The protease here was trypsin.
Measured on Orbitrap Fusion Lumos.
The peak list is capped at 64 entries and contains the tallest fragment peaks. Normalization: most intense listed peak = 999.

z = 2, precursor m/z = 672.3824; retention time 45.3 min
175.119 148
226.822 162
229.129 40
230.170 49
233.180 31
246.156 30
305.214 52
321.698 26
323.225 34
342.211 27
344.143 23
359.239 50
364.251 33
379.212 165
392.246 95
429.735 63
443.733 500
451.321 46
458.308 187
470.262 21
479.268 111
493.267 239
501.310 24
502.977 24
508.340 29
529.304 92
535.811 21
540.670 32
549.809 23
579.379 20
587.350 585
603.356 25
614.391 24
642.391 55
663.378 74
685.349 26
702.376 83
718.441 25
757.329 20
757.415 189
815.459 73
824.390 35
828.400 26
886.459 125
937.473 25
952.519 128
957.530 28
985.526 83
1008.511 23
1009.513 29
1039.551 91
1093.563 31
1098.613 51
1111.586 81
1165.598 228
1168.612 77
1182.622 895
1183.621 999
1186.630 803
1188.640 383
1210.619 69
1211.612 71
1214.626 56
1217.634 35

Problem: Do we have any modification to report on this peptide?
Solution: Yes. The peptide carries the following: a TMTpro tag on the N-terminus.

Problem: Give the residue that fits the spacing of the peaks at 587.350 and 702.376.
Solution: The gap equals 115.026 and corresponds to aspartate (D), which has a residue mass of 115.027.

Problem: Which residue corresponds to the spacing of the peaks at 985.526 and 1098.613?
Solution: The residue mass of leucine or isoleucine (L/I) is 113.084, which matches the gap of 113.087.

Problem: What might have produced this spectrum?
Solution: (+304.21)-SHLDEVIAR
Est. probability: 0.99

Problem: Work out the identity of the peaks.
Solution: 175.119 y1, 229.129 y2-NH3, 246.156 y2, 305.214 whole tag, 342.211 y3-NH3, 344.143 internal DEV, 359.239 y3, 364.251 a1, 379.212 b4^2, 392.246 b1, 443.733 b5^2, 458.308 y4, 493.267 b6^2, 501.310 a2, 529.304 b2, 549.809 b7^2, 587.350 y5, 614.391 a3, 642.391 b3, 663.378 p-H2O^2, 685.349 y6-NH3, 702.376 y6, 757.415 b4, 815.459 y7, 886.459 b5, 952.519 y8, 957.530 a6, 985.526 b6, 1098.613 b7

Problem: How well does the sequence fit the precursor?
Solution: Against the calculated m/z of 672.3838, the error is -2.0 ppm.

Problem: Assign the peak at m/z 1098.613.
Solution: mz=1098.613; ion=b7; description=the first 7 residues (SHLDEVI), charge 1+